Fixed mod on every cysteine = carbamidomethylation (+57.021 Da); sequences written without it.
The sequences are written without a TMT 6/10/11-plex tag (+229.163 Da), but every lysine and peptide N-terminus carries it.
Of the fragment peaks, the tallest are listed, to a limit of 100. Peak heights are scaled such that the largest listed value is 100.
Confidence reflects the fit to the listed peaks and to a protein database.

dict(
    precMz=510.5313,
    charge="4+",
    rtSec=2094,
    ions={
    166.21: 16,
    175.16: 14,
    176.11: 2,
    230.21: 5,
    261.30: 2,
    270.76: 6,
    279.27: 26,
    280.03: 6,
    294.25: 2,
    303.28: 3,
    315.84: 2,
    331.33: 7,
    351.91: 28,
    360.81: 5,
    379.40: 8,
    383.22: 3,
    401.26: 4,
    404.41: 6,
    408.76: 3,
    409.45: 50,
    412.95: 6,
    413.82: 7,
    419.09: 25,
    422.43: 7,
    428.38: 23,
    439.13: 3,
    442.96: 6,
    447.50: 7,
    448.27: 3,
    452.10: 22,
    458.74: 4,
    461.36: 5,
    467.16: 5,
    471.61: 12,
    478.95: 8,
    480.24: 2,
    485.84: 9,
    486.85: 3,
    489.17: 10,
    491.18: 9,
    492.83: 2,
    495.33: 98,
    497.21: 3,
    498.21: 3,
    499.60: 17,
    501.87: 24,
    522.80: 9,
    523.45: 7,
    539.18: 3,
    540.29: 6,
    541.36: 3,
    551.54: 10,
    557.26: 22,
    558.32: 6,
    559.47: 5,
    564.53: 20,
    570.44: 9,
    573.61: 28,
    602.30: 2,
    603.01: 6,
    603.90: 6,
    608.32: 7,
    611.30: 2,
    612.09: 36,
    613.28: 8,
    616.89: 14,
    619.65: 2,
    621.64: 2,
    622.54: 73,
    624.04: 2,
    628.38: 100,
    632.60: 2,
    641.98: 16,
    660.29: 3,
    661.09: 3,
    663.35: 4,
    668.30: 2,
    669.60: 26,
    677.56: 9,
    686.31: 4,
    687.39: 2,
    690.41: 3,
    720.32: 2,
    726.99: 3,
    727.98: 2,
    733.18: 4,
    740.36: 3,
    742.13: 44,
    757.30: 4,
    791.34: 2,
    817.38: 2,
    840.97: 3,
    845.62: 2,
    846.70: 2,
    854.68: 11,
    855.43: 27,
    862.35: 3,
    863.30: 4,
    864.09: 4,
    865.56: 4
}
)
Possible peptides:
1) KDDVQTHAEPERR | 99%
Modifications: only the fixed ones
Chemical formula: C80[13C]8H145N25[15N]2O28
Theoretical neutral mass: 2038.0961 Da
Backbone bonds with an ion: 9 of 12
Source protein: UNC93-like protein MFSD11 (PAPYR_659, A0ABQ8UU54)
Residues: 201-213
Precursor neutral mass: 2038.096 Da
Fragment annotation:
166.21  y2^2
175.16  y1
279.27  y4^2
331.33  y2
351.91  b2^2
379.40  y6^2
409.45  b3^2
428.38  b7^3
452.10  b8^3
495.33  b9^3
522.80  b5^2
557.26  y4
558.32  y4 isotope
564.53  b6-18^2 or b11-18^3
570.44  b11^3
573.61  b6^2
612.09  y10^2
622.54  b12^3
641.98  b7^2
669.60  y11^2
677.56  b8^2
686.31  y5
687.39  y5 isotope
742.13  b9^2
757.30  y6
855.43  b11^2

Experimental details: The biological source of the sample is Paratrimastix pyriformis. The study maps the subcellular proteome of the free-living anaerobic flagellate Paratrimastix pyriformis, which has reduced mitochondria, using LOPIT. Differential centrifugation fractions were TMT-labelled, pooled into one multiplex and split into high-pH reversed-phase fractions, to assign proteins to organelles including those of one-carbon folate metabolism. Sample details: material: cells; tmt channels: differential centrifugation subcellular fractions (LOPIT). Proteins were proteolysed with trypsin. Instrument and fragmentation method: Orbitrap Fusion, CID. Expect fragment mass errors of up to 0.5 m/z.